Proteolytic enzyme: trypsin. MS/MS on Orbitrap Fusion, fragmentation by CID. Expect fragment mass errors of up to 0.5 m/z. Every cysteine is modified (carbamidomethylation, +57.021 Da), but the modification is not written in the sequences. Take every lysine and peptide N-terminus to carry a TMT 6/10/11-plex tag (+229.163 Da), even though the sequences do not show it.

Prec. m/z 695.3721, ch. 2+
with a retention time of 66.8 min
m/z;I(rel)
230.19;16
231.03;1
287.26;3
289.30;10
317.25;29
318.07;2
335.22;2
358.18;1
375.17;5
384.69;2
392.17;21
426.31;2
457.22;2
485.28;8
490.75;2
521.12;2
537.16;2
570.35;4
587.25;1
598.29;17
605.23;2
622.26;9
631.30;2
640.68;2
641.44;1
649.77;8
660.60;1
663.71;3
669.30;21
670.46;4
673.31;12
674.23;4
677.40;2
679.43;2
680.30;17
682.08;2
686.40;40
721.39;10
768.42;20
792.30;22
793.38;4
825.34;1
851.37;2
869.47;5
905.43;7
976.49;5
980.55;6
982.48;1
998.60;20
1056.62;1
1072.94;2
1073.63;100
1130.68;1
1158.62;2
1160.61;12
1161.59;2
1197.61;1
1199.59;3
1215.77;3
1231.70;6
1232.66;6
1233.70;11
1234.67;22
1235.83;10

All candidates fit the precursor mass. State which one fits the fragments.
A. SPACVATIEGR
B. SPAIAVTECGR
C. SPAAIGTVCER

SPAIAVTECGR, option B. b and y ions matched to peaks: 8 for A, 18 for B and 9 for C.

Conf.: 0.99
Fragment assignments:
392.17  y3
622.26  y5
721.39  y6
792.30  y7
905.43  y8
976.49  y9
1073.63  y10
317.25  b1
485.28  b3
598.29  b4
669.30  b5
768.42  b6
869.47  b7
998.60  b8
1158.62  b9
1215.77  b10
375.17  y3-NH3
605.23  y5-NH3
980.55  b8-H2O
289.30  a1
457.22  a3
570.35  a4
686.40  prec-H2O++
670.46  b5 isotope
793.38  y7 isotope